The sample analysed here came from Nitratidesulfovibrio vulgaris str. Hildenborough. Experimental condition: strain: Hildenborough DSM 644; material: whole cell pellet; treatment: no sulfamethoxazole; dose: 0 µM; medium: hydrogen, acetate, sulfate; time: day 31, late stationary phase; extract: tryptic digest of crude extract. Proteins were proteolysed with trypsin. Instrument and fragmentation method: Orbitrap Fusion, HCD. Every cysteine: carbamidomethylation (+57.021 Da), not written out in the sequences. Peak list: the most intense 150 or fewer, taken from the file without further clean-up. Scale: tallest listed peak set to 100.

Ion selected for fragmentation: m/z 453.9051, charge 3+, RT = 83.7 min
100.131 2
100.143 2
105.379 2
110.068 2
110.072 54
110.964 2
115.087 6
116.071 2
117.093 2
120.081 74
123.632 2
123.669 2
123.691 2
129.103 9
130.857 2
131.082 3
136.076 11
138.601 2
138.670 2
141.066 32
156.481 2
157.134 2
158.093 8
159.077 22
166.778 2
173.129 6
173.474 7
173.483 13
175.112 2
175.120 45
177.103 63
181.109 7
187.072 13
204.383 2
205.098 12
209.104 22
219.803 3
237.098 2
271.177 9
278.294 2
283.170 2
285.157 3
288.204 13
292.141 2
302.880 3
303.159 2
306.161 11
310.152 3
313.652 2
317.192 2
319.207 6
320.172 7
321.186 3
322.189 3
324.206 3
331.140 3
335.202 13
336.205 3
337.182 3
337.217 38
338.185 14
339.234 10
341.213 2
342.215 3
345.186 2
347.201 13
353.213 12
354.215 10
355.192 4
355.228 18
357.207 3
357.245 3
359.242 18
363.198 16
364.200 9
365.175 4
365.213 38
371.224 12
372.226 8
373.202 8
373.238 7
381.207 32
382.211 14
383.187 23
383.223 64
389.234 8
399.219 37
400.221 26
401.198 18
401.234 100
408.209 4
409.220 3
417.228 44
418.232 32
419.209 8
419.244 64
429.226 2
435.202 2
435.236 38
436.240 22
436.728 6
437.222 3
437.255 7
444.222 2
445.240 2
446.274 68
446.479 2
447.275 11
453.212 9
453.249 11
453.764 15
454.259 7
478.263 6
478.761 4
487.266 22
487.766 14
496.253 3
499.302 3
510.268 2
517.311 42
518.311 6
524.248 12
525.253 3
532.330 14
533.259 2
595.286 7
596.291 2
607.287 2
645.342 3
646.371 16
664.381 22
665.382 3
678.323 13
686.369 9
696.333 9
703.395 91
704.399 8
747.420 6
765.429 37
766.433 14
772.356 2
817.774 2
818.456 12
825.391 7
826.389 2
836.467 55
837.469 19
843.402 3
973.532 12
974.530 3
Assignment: ADSIHATFASALR
Posterior probability: 99%
Modifications: none; Molecular formula: C59H94N18O19; Calculated monoisotopic mass: 1358.6943 Da; Precursor mass error: -0.6 ppm; Matched intensity: 39%; Protein's organism: Nitratidesulfovibrio vulgaris
Peak annotations:
ion	m/z
Imm-H	110.072
Imm-F	120.081
y1-NH3	158.093
a2	159.077
y1	175.120
int HA-CO	181.109
b2	187.072
int HA	209.104
y2-NH3	271.177
y2	288.204
int HAT-H2O	292.141
int HAT	310.152
int SIH-H2O	320.172
int IHA	322.189
int SIH	338.185
y3-NH3	342.215
y3	359.242
int SIHA	409.220
y4	446.274
y4 isotope	447.275
int DSIH	453.212
y9-H2O 2+	478.263
y9-H2O 2+ isotope	478.761
y9 2+	487.266
y9 2+ isotope	487.766
a5	496.253
y5-H2O	499.302
y5	517.311
y5 isotope	518.311
b5	524.248
b5 isotope	525.253
b6	595.286
b6 isotope	596.291
y6-H2O	646.371
y6	664.381
y6 isotope	665.382
b7-H2O	678.323
b7	696.333
y7-H2O	747.420
y7	765.429
y7 isotope	766.433
y8-H2O	818.456
b8-H2O	825.391
b8-H2O isotope	826.389
y8	836.467
y8 isotope	837.469
b8	843.402
y9	973.532
y9 isotope	974.530